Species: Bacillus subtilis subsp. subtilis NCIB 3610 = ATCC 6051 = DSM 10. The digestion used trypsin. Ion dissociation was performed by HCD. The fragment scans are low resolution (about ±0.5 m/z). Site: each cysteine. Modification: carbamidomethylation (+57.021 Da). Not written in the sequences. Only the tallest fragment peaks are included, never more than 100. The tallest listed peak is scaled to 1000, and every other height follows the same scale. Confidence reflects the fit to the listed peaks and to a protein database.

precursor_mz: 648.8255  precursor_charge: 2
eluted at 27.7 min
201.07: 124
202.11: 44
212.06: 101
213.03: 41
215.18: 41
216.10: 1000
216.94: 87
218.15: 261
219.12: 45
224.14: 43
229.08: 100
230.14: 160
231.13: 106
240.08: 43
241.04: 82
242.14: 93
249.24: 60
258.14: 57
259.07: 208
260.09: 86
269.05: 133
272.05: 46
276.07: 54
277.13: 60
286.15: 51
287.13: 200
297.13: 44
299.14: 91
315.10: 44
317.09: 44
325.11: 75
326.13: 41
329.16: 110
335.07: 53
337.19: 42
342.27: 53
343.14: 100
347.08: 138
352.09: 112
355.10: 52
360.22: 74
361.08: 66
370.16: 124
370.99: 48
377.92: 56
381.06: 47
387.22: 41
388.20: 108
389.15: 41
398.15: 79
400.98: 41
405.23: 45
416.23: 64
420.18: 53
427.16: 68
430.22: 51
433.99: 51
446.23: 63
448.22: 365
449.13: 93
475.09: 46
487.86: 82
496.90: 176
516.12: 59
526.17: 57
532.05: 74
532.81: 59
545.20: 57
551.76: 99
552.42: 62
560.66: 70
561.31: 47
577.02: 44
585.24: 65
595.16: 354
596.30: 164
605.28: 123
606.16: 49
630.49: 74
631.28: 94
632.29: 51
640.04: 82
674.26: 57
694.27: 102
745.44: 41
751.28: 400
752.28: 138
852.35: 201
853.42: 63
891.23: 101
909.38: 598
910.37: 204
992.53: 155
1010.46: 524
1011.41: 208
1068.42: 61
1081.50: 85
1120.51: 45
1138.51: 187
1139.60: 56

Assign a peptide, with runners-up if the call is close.
1. SAGATGTGVFTEAK (99%)

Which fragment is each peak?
{"y2-NH3": 201.07, "b3": 216.10, "y2": 218.15, "a4": 259.07, "b4-H2O": 269.05, "b4": 287.13, "y3-H2O": 329.16, "y3": 347.08, "a5": 360.22, "b5-H2O": 370.16, "b5": 388.20, "b6-H2O": 427.16, "y4-H2O": 430.22, "y4": 448.22, "y4 M+1": 449.13, "b8-H2O": 585.24, "y5": 595.16, "y5 M+1": 596.30, "y13++": 605.28, "parent-H2O++": 640.04, "a9": 674.26, "y6": 694.27, "y7": 751.28, "y7 M+1": 752.28, "y8": 852.35, "y8 M+1": 853.42, "y9": 909.38, "y9 M+1": 910.37, "y10": 1010.46, "y10 M+1": 1011.41, "y11": 1081.50, "y12-H2O": 1120.51, "y12": 1138.51, "y12 M+1": 1139.60}

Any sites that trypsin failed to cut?
Missed cleavages: none.